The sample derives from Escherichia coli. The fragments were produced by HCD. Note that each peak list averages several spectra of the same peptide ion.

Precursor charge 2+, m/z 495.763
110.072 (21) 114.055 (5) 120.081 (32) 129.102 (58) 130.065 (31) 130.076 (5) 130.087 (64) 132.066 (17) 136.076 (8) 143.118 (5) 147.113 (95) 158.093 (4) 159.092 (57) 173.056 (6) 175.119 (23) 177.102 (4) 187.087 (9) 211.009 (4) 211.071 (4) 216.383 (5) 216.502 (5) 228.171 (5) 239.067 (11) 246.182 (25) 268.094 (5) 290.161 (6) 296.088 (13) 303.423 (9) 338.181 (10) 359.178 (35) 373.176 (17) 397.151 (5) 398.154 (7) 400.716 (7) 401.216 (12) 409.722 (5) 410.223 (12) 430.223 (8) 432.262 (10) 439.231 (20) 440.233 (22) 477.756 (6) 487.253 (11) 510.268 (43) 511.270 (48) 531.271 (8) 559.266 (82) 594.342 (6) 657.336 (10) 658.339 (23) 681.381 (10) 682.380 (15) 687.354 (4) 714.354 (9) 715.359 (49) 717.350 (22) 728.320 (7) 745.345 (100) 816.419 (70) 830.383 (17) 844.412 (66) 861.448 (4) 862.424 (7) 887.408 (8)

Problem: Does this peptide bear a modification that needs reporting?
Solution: Yes. Modification list: carbamidomethylation on C3.

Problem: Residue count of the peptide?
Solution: The peptide has 7 residues.

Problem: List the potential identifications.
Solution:
- RLC[Carbamidomethyl]EWVK (confidence 98%)

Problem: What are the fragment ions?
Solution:
- y1-H2O, 129.102
- y1-NH3, 130.087
- y1, 147.113
- immonium W, 159.092
- y2-H2O, 228.171
- y2, 246.182
- b5^2, 373.176
- b3, 430.223
- y3, 432.262
- precursor-NH3^2, 487.253
- a4, 531.271
- b4, 559.266
- a5, 717.350
- b5-NH3, 728.320
- b5, 745.345
- a6, 816.419
- b6, 844.412